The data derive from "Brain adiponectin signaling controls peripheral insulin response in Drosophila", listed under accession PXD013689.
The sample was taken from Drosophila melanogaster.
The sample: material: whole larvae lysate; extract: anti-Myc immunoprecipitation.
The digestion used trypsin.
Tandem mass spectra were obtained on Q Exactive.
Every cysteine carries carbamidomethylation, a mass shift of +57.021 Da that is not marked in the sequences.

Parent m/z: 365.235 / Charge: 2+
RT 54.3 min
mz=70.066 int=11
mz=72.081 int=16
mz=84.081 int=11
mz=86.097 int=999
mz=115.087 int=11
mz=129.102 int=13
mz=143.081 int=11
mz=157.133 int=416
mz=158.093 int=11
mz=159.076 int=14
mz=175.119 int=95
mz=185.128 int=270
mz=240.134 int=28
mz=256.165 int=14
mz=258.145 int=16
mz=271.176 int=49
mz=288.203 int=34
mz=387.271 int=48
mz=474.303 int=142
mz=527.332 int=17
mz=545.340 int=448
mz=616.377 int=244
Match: LAASVLR
Posterior probability: 0.99
Mods: none; Intensity explained: 99%; Cleavages seen: 6 of 6; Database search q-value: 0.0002; Measured neutral mass: 728.455 Da; Order not fixed by the main ion series: none
Peak identities:
immonium V 72.081
immonium L/I 86.097
AA-CO internal 115.087
AA internal 143.081
a2+ 157.133
y1-NH3+ 158.093
AS internal 159.076
y1+ 175.119
b2+ 185.128
ASV-H2O internal 240.134
b3+ 256.165
ASV internal 258.145
y2-NH3+ 271.176
y2+ 288.203
y3+ 387.271
y4+ 474.303
y5-H2O+ 527.332
y5+ 545.340
y6+ 616.377